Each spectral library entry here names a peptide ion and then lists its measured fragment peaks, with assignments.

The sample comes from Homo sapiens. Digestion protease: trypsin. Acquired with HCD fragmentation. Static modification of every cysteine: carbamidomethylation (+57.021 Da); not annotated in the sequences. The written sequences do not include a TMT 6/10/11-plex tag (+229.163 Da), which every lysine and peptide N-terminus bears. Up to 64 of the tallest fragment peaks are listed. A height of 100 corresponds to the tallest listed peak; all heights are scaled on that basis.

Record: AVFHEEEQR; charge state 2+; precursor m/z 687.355
m/z 110.071: 38 (H immonium), m/z 112.087: 12 (R-17 immonium), m/z 136.076: 6, m/z 143.118: 7, m/z 158.093: 7 (y(1)-17),
m/z 173.150: 6, m/z 175.119: 44 (y(1)), m/z 175.157: 9, m/z 183.151: 7, m/z 188.160: 7,
m/z 211.145: 10, m/z 227.918: 9, m/z 230.170: 100 (whole tag), m/z 259.093: 6 (int EE), m/z 269.125: 6,
m/z 273.213: 15 (a(1)), m/z 285.135: 8 (int FH), m/z 286.152: 8 (y(2)-17), m/z 301.207: 38 (b(1)), m/z 301.244: 7,
m/z 303.178: 35 (y(2)), m/z 315.260: 5, m/z 329.240: 7, m/z 331.219: 7, m/z 342.707: 9 (b(4)^2),
m/z 343.256: 7, m/z 359.213: 5, m/z 372.282: 8 (a(2)), m/z 376.276: 30, m/z 400.276: 32 (b(2)),
m/z 407.228: 13 (b(5)^2), m/z 414.185: 7 (y(6)^2), m/z 430.287: 7, m/z 432.222: 14 (y(3)), m/z 442.325: 9,
m/z 471.750: 15 (b(6)^2), m/z 475.347: 5, m/z 476.352: 13, m/z 477.353: 15, m/z 517.320: 23,
m/z 536.272: 11 (b(7)^2), m/z 547.344: 30 (b(3)), m/z 561.265: 12 (y(4)), m/z 574.308: 9, m/z 602.408: 6,
m/z 616.315: 9, m/z 630.409: 8, m/z 656.410: 6 (a(4)), m/z 684.407: 12 (b(4)), m/z 690.314: 7 (y(5)),
m/z 813.449: 15 (b(5)), m/z 827.371: 12 (y(6)), m/z 914.403: 6, m/z 942.496: 10 (b(6)), m/z 974.436: 20 (y(7)),
m/z 1071.542: 8 (b(7)), m/z 1073.510: 15 (y(8)), m/z 1144.544: 9, m/z 1198.594: 5, m/z 1199.579: 7 (b(8)),
m/z 1215.578: 19, m/z 1216.577: 42, m/z 1217.599: 8, m/z 1218.586: 29
Assignment confidence: 99%

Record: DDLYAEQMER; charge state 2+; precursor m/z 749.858
m/z 110.071: 6, m/z 112.087: 10 (R-17 immonium), m/z 115.086: 5, m/z 116.071: 9, m/z 120.081: 10,
m/z 133.043: 7, m/z 136.076: 59 (Y immonium), m/z 147.113: 8, m/z 158.093: 21 (y(1)-17), m/z 167.082: 6,
m/z 175.119: 100 (y(1)), m/z 175.157: 7, m/z 185.092: 6, m/z 188.159: 10, m/z 201.087: 11 (int AE),
m/z 227.913: 6, m/z 230.170: 49 (whole tag), m/z 235.108: 8 (int YA), m/z 240.098: 13, m/z 244.093: 5,
m/z 248.180: 8, m/z 249.052: 10, m/z 258.092: 6, m/z 261.091: 6 (int ME), m/z 269.124: 9,
m/z 273.213: 9, m/z 278.113: 6, m/z 287.135: 17 (y(2)-17), m/z 329.146: 10 (int AEQ), m/z 345.197: 23 (b(1)),
m/z 362.225: 6, m/z 367.160: 6, m/z 376.275: 9, m/z 388.240: 9, m/z 404.206: 6,
m/z 418.175: 10 (y(3)-17), m/z 435.202: 6 (y(3)), m/z 460.224: 86 (b(2)), m/z 521.766: 10, m/z 546.235: 9 (y(4)-17),
m/z 563.260: 32 (y(4)), m/z 573.308: 45 (b(3)), m/z 586.287: 6, m/z 692.304: 8 (y(5)), m/z 708.380: 19 (a(4)),
m/z 736.373: 56 (b(4)), m/z 760.385: 6, m/z 763.341: 15 (y(6)), m/z 807.409: 54 (b(5)), m/z 819.431: 8,
m/z 908.456: 18 (a(6)), m/z 926.404: 27 (y(7)), m/z 936.454: 46 (b(6)), m/z 953.477: 10, m/z 1039.487: 55 (y(8)),
m/z 1064.510: 22 (b(7)), m/z 1154.519: 48 (y(9)), m/z 1269.544: 14, m/z 1323.551: 12, m/z 1324.564: 13,
m/z 1326.566: 7, m/z 1340.582: 18, m/z 1341.579: 75, m/z 1343.583: 24
Assignment confidence: 99%